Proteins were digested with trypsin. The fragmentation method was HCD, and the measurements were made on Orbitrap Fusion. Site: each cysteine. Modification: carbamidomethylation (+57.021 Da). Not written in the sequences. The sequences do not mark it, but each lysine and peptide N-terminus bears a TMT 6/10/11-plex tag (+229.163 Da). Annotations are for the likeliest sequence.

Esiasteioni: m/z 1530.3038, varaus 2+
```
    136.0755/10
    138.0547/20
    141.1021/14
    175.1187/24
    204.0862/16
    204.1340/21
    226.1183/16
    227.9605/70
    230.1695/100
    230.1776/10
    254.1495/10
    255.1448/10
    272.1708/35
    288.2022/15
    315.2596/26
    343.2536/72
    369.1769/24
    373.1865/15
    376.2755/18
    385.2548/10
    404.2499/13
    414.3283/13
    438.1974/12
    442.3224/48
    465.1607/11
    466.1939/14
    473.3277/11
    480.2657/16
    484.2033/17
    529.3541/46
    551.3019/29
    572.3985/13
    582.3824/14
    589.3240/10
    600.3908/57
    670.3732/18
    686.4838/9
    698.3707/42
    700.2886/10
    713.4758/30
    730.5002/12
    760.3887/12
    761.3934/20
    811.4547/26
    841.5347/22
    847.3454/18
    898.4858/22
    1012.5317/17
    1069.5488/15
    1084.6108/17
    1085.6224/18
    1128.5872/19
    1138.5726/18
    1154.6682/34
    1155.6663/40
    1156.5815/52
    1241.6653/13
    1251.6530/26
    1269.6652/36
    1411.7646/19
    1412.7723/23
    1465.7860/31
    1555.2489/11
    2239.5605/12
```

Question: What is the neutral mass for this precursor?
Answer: The calculation (m/z − 1.00728) × 2 returns 3058.593 Da.

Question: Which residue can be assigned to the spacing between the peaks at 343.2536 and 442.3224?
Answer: Observed 99.0688, residue mass 99.0684, matched to valine (V).

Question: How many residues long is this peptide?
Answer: The peptide is 25 residues long.

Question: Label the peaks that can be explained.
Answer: 175.1187: y1 +R; 272.1708: y2 +P; 385.2548: y3 +I; 1154.6682: y10; 1411.7646: y12 +QE; 343.2536: b1 +L; 442.3224: b2 +V; 529.3541: b3 +S; 600.3908: b4 +A; 713.4758: b5 +L; 841.5347: b6 +Q; 1084.6108: b8 +QD; 255.1448: y2-NH3; 582.3824: b4-H2O; 315.2596: a1; 414.3283: a2; 572.3985: a4; 373.1865: int(PQF); 136.0755: immonium Y; 230.1695: whole tag; 1085.6224: b8 iso1; 1155.6663: y10 iso1; 1412.7723: y12 iso1

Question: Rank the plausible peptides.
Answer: LVSALQQDYSAQDQEPQFLNVAIPR
Estimated probability: 0.99
Not ruled out: -

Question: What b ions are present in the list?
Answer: b1, b2, b3, b4, b5, b6 and b8.

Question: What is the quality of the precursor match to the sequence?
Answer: Theoretical m/z 1530.3036; mass error +0.1 ppm.